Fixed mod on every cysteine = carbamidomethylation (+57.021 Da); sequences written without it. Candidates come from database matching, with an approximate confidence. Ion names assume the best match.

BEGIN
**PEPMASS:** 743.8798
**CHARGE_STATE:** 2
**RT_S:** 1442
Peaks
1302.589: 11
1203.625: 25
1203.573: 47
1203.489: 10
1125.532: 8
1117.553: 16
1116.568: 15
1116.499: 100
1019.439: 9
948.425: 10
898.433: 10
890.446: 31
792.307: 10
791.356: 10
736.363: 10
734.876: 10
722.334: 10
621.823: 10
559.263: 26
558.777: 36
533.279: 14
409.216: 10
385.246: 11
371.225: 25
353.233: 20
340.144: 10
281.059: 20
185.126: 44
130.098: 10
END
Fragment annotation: 185.126 -> b2, 371.225 -> b4, 533.279 -> y4, 558.777 -> y9^2+, 734.876 -> precursor-18^2+, 791.356 -> y6, 890.446 -> y7, 1019.439 -> y8, 1116.568 -> y9, 1117.553 -> y9 13C, 1203.573 -> y10, 1302.589 -> y11
Possible peptides:
1. LAVSPEVEECVVR, 99%
Mods: only the fixed ones
Bond coverage: 7 of 12
Neutral mass: 1485.745 Da

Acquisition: Material from Opisthorchis viverrini was analysed. Sample conditions: material: 120k extracellular vesicles from adult worm excretory/secretory products; medium: RPMI 1640 with 1% glucose; extract: intravesicular cargo proteins (sonication release); fraction: gel slice 1. Proteolysis: trypsin. Spectra from TripleTOF 6600.